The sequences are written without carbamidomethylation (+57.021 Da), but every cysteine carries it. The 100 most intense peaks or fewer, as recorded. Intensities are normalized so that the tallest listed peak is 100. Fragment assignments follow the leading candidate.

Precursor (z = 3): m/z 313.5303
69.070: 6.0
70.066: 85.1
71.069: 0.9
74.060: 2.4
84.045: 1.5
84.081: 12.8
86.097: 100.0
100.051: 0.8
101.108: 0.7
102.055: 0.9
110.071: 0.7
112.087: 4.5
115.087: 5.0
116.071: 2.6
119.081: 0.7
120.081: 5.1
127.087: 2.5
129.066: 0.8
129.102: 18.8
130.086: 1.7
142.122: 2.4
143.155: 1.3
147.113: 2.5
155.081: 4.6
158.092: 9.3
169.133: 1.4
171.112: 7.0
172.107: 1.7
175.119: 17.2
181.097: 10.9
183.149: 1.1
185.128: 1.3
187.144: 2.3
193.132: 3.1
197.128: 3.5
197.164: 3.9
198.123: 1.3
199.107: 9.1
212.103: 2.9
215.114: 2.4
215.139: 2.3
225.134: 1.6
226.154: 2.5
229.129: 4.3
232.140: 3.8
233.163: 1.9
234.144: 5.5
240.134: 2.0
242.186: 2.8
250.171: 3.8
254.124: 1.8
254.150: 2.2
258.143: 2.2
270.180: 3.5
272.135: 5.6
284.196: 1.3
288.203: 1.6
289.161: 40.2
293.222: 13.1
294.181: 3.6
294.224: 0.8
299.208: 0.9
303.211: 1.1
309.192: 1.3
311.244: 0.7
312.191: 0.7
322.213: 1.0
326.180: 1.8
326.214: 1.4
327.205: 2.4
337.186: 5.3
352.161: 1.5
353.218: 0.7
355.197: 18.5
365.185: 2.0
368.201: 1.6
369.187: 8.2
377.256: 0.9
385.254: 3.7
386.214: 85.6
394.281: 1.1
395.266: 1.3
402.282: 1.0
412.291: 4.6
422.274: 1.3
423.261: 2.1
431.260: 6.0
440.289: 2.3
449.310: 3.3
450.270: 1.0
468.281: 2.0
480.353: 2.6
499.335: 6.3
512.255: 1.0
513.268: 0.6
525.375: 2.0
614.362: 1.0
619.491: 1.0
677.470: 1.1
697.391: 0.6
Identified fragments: 70.066 immonium P | 71.069 immonium P M+1 | 74.060 immonium T | 84.081 immonium K-NH3 | 86.097 immonium L/I | 101.108 immonium K | 112.087 immonium R-NH3 | 127.087 int PG-CO | 155.081 int PG | 158.092 y1-NH3 | 171.112 int PT-CO | 175.119 y1 | 181.097 int PT-H2O | 187.144 int TI-CO | 197.128 int TI-H2O | 199.107 int PT | 212.103 int PGG | 215.114 y2-NH3 | 215.139 int TI | 226.154 int KP | 232.140 y2 | 242.186 b2 | 272.135 y3-NH3 | 289.161 y3 | 294.181 int PTI-H2O | 309.192 int KPT-H2O | 311.244 a3 | 312.191 int PTI | 322.213 b3-NH3 | 327.205 int KPT | 368.201 y4-H2O | 369.187 y4-NH3 | 386.214 y4 | 412.291 a4 | 422.274 b4-H2O | 423.261 b4-NH3 | 440.289 b4 | 697.391 y7
Plausible peptides:
1. IKPTIPGGR (near certain, 98%)
Mods: none
Chemical formula: C42H75N13O11
Share of listed intensity explained: 72%
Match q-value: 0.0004
Observed mass: 937.569 Da

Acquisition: The sample analysed here came from Schistosoma mansoni. Conditions of this sample: material: male head; time: adult, 45 days after mouse infection; sex: male. For digestion, trypsin was used.